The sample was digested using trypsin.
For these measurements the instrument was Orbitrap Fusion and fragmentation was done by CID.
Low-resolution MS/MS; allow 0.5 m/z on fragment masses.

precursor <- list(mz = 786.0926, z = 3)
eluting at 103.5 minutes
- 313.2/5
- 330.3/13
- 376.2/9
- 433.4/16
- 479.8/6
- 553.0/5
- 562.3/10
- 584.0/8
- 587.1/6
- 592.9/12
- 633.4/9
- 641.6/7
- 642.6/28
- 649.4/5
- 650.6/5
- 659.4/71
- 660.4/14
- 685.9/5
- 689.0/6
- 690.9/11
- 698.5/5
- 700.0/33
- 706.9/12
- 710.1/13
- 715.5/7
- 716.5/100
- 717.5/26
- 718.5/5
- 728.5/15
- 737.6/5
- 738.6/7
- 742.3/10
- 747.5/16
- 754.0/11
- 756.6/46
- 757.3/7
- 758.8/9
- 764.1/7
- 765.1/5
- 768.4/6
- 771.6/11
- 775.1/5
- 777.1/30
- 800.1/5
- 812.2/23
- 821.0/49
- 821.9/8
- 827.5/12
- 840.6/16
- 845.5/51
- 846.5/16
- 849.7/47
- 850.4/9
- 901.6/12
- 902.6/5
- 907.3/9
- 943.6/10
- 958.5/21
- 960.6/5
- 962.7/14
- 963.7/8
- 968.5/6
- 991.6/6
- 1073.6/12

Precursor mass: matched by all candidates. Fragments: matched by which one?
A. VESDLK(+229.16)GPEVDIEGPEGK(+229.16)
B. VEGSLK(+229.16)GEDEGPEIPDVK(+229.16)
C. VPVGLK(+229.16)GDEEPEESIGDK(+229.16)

VESDLK(+229.16)GPEVDIEGPEGK(+229.16), option A. Matched b and y ions by option: 22 for A, 4 for B and 2 for C.

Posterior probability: 99%
Peak identities: 330.3: y4++ | 376.2: y1 | 433.4: y2 | 562.3: y3 | 584.0: b9-H2O++ | 587.1: y9++ | 592.9: b9++ | 633.4: b10-H2O++ | 659.4: y4 | 660.4: y4 13C | 690.9: b11-H2O++ or y11-H2O++ | 698.5: y5-H2O | 700.0: y11++ or b11++ | 710.1: y16+++ | 716.5: y5 | 717.5: y5 13C | 728.5: y12++ | 756.6: b12++ | 812.2: b13-H2O++ | 821.0: b13++ | 827.5: y6-H2O | 840.6: b14-H2O++ | 845.5: y6 | 846.5: y6 13C | 849.7: b14++ | 901.6: b6 | 902.6: b6 13C | 907.3: y13++ | 958.5: y7 or b7 | 962.7: b16++ | 1073.6: y8